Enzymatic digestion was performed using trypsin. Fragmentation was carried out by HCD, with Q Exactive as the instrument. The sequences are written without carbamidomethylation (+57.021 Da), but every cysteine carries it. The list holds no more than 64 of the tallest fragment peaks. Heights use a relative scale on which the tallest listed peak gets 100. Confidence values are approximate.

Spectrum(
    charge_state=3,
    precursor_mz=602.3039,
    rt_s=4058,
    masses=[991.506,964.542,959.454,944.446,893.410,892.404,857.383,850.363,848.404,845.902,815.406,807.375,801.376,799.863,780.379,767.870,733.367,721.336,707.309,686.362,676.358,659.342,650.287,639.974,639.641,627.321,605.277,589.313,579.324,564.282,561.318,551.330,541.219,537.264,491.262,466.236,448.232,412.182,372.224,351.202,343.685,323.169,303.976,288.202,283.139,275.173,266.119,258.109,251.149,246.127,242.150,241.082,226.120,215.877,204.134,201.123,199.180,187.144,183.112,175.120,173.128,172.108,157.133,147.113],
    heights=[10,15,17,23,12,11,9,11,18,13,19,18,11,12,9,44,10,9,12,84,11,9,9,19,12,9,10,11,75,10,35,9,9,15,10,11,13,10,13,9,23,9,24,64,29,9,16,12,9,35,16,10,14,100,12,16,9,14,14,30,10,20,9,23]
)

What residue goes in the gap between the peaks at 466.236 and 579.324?
Gap of 113.088 observed, consistent with residue mass 113.084 for leucine or isoleucine (L/I).

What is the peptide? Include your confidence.
HQVTLPGQEEPWDIR
Conf.: very strong, 99%
Could also be: none

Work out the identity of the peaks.
175.120 → y1
266.119 → b2
283.139 → int PGQ
288.202 → y2
343.685 → y5++
412.182 → int PGQE
448.232 → b4-H2O
466.236 → b4
551.330 → a5
561.318 → b5-H2O
579.324 → b5
589.313 → y4
605.277 → y10-NH3++
659.342 → b6-NH3
686.362 → y5
807.375 → b14-NH3++
815.406 → y6
944.446 → y7

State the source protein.
Ubiquitin-related modifier 1 (URM1, Q148F0), residues 25 to 39.

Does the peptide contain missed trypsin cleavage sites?
No.